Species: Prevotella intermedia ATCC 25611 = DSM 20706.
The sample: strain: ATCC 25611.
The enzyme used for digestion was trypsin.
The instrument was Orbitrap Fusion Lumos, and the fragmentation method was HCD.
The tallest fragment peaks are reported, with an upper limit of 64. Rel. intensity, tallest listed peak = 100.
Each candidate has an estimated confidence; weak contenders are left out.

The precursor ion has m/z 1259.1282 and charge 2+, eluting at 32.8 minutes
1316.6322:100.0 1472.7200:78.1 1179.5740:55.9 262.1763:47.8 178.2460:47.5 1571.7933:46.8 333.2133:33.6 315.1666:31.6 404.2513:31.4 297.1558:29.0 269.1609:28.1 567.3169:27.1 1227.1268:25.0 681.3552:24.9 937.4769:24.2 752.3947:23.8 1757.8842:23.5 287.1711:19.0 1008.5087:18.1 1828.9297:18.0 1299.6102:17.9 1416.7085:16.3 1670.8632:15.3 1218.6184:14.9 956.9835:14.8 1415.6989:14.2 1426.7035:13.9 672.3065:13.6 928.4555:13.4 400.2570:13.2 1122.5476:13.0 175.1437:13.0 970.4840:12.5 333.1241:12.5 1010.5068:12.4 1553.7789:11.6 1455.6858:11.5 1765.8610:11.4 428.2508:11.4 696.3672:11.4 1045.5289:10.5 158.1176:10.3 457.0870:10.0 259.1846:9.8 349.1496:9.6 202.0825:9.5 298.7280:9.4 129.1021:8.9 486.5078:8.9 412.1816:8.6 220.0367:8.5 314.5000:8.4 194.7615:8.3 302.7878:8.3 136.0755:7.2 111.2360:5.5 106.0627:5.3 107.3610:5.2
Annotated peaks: 1008.5087 y10, 1122.5476 y11 +N, 1179.5740 y12 +G, 1316.6322 y13 +H, 1415.6989 y14 +V, 1472.7200 y15 +G, 1571.7933 y16 +V, 1670.8632 y17 +V, 1757.8842 y18 +S, 1828.9297 y19 +A, 202.0825 b3 +GGS, 315.1666 b4 +I, 428.2508 b5 +I, 1045.5289 b11, 129.1021 y1-18, 287.1711 y3-18, 1299.6102 y13-17, 1455.6858 y15-17, 1553.7789 y16-18, 297.1558 b4-18, 672.3065 b7-17, 696.3672 b8-64, 928.4555 b10-18, 400.2570 a5, 1227.1268 precursor-64(2+), 333.1241 int(NM[Oxidation]A), 349.1496 int(ANY), 136.0755 imm(Y), 1416.7085 y14 13C
Suggested sequence: GGSIINM[Oxidation]ASVVGVHGNVGQANYAASK
Estimated confidence: 0.99
Mods: oxidation on M7; Formula: C106H173N33O36S; Precursor error: -0.9 ppm; Explained intensity: 58%; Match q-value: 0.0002; Protein match: 3-oxoacyl-[acyl-carrier-protein] reductase (fabG, A0A3R8G765); Position in protein: 135-160; Species: Prevotella intermedia; Order taken from the database: G1-S3, N6-M7, V17-K26